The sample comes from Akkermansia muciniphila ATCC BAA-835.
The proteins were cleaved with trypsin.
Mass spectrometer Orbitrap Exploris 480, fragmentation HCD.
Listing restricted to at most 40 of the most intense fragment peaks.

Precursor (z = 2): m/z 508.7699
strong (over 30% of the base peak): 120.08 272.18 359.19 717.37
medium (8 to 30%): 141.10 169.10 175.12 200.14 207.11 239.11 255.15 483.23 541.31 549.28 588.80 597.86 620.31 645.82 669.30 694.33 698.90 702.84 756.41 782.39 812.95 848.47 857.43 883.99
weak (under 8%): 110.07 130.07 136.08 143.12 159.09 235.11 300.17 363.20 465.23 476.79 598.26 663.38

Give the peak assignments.
717.37 y6; 272.18 a2; 359.19 y6++; 549.28 y4; 620.31 y5; 175.12 y1; 159.09 imm W; 300.17 b2; 363.20 y3

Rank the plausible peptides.
WLPAWSTR (firm, 99%)